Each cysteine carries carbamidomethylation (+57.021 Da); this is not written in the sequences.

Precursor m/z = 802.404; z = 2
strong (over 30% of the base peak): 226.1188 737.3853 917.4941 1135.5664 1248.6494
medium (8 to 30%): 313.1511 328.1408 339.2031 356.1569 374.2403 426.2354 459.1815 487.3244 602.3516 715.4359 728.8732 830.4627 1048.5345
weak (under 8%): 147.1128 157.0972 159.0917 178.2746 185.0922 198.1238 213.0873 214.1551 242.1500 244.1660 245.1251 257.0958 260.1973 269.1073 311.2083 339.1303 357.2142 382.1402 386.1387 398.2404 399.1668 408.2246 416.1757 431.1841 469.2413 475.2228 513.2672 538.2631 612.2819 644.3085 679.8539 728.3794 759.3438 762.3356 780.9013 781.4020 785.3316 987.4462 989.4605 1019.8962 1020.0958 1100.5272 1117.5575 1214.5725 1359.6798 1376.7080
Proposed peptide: [Carbamyl]-SPQISMSDIDLNLK
Confidence: probable
Mods: carbamylation on the N-terminus
Calculated mass: 1602.7923 Da
Explained intensity: 73%
Protein match: Neuroblast differentiation-associated protein AHNAK (AHNAK, Q09666)
Location: 4516-4529
Measured neutral mass: 1602.793 Da
What each peak is:
147.1128  y(1)
260.1973  y(2)
374.2403  y(3)
487.3244  y(4)
602.3516  y(5)
715.4359  y(6)
830.4627  y(7)
917.4941  y(8)
1048.5345  y(9)
1135.5664  y(10)
1248.6494  y(11)
1376.7080  y(12)
737.3853  y(13)^2
356.1569  b(3)
469.2413  b(4)
357.2142  y(3)-NH3
1117.5575  y(10)-H2O
1359.6798  y(12)-NH3
679.8539  y(12)-H2O^2
728.3794  y(13)-H2O^2
728.8732  y(13)-NH3^2
339.1303  b(3)-NH3
538.2631  b(5)-H2O
198.1238  int. PQ-CO
214.1551  int. QI-CO
226.1188  int. PQ
242.1500  int. QI
339.2031  int. PQI
426.2354  int. PQIS
644.3085  int. PQISMS

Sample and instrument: The study's record names Homo sapiens and Mus musculus. The sample: genotype: JMJD5 wild type. Proteins were digested with trypsin. Fragmentation by HCD; spectra measured on Orbitrap Fusion Lumos.